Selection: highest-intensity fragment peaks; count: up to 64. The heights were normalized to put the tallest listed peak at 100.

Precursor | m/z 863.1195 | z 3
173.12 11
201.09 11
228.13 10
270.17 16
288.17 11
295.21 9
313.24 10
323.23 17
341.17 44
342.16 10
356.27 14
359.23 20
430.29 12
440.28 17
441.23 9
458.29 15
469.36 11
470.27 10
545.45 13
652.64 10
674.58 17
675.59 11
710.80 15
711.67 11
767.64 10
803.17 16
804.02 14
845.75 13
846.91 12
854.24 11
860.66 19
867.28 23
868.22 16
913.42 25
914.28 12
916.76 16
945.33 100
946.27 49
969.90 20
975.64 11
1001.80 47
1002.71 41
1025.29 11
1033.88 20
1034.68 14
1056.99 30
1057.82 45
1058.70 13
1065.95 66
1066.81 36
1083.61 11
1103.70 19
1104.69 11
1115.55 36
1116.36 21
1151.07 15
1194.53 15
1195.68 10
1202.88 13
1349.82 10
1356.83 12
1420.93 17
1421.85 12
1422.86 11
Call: EASAVQLGVQAIAM[Oxidation]VQDSVELREK (prob. 99%)
Mods: oxidation on M14
Formula: C109H187N31O39S
Error: +1.7 ppm
Intensity explained: 47%
Bonds covered: 17 of 23
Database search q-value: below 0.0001
Protein: Uncharacterized protein (TGME49_230340, S8GB40)
Organism: Toxoplasma gondii
Residues the ladder does not order: E1-A2, A11-I12, S18-V19, L21-K24
Peak annotations:
y4: 545.45
y5: 674.58
y7: 860.66
y8: 975.64
y9: 1103.70
y10: 1202.88
y11: 1349.82
y12: 1420.93
y14(2+): 803.17
y15(2+): 867.28
y16(2+): 916.76
y17(2+): 945.33
y18(2+): 1001.80
y19(2+): 1065.95
y20(2+): 1115.55
y21(2+): 1151.07
y22(2+): 1194.53
b2: 201.09
b3: 288.17
b4: 359.23
b5: 458.29
b3-H2O: 270.17
b5-H2O: 440.28
y13(2+) or y21(3+): 767.64
y9 iso1: 1104.69
y12 iso1: 1421.85

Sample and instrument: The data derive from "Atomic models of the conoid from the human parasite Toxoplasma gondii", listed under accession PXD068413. The specimen is from Toxoplasma gondii. Proteins were digested with trypsin. MS used: Orbitrap Eclipse. Expect fragment mass errors of up to 0.5 m/z.